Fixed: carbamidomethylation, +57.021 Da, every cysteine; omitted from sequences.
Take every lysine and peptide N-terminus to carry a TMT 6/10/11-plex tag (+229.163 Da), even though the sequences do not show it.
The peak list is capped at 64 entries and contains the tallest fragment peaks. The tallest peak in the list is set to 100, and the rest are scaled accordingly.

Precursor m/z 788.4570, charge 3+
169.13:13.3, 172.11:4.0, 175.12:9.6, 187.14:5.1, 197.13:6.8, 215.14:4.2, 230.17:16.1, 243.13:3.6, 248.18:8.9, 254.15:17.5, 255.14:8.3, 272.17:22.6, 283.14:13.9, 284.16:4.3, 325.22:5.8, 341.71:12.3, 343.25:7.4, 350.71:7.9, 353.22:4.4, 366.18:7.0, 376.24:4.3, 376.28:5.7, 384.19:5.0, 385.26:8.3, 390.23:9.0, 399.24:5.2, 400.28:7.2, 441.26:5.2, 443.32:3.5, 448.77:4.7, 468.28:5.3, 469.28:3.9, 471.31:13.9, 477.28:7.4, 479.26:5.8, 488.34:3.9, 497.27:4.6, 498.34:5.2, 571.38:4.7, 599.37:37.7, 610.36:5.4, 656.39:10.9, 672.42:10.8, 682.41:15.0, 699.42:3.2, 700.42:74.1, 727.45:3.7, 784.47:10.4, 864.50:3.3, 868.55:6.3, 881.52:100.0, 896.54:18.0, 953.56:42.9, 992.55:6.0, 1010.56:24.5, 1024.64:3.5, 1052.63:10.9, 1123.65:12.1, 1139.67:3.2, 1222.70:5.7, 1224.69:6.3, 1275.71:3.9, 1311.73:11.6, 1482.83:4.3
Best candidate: LGAQTPVGVSTLEPGQTLLPR
Reliability: high
PTMs: only the fixed ones; Formula: C102[13C]4H180N27[15N]O32; Calculated monoisotopic mass: 2362.3423 Da; Mass error: +2.9 ppm; Species: Homo sapiens; Measured neutral mass: 2362.349 Da
Matched peaks:
m/z 169.13: internal PV-CO
m/z 175.12: y1
m/z 187.14: internal TL-CO
m/z 197.13: internal PV
m/z 215.14: internal TL
m/z 230.17: tag ion
m/z 243.13: internal LE
m/z 254.15: internal PVG
m/z 255.14: y2-NH3
m/z 272.17: y2
m/z 283.14: internal PGQ
m/z 343.25: b1
m/z 353.22: internal PVGV
m/z 384.19: internal PGQT
m/z 385.26: y3
m/z 400.28: b2
m/z 441.26: y8^2+
m/z 443.32: a3
m/z 471.31: b3
m/z 497.27: y9-NH3^2+
m/z 498.34: y4
m/z 571.38: a4
m/z 599.37: b4
m/z 610.36: internal PGQTLL
m/z 672.42: a5
m/z 682.41: b5-H2O
m/z 700.42: b5
m/z 727.45: y6
m/z 784.47: y7
m/z 864.50: y8-NH3
m/z 868.55: a7
m/z 881.52: y8
m/z 896.54: b7
m/z 953.56: b8
m/z 992.55: y9-H2O
m/z 1010.56: y9
m/z 1024.64: a9
m/z 1052.63: b9
m/z 1123.65: y10
m/z 1139.67: b10
m/z 1222.70: b11-H2O
m/z 1224.69: y11
m/z 1311.73: y12
m/z 1482.83: b13

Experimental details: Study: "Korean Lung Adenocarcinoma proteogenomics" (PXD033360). The biological source of the sample is Homo sapiens. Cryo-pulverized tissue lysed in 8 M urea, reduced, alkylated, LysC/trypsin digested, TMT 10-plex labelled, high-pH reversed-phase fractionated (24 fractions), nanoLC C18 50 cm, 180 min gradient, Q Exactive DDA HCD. Recorded for this sample: material: lung tissue; clinical group: never-smoker lung adenocarcinoma without EGFR or ALK alteration; extract: tryptic peptides, high-pH reversed-phase fraction, global proteome; fraction: 7. Protein digestion was performed with trypsin. Instrument used: Q Exactive. Fragmentation used: HCD.